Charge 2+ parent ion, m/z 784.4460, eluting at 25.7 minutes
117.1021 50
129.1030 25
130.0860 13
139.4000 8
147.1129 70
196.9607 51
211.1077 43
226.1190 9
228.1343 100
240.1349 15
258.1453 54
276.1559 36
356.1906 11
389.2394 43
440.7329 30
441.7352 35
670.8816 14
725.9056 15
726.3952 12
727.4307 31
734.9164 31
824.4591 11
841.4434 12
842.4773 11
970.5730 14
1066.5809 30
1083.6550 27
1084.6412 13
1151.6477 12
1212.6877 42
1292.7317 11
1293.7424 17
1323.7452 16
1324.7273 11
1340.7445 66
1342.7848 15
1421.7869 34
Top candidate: VQQELSRPQILEK
Match probability: 0.99
Chemical formula: C68H118N20O22; Monoisotopic mass: 1566.8730 Da; Share of listed intensity explained: 73%; Precursor neutral mass: 1566.877 Da
Fragment assignments: y1-18 (129.1030), y1-17 (130.0860), y1 (147.1129), b2-17 (211.1077), int. PQ (226.1190), b2 (228.1343), y2-18 (258.1453), y2 (276.1559), b3 (356.1906), y3 (389.2394), y11^2+ (670.8816), y12-18^2+ (725.9056), y12-17^2+ (726.3952), y6 (727.4307), y12^2+ (734.9164), b7 (841.4434), y8 (970.5730), b9 (1066.5809), y9 (1083.6550), y10 (1212.6877), b11 (1292.7317), y11-17 (1323.7452), y11 (1340.7445), b12 (1421.7869)

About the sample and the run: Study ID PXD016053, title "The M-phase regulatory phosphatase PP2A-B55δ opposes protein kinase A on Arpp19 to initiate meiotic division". The sample was obtained from Xenopus laevis. Proteins were subjected to digestion with trypsin. Source instrument: Q Exactive Plus.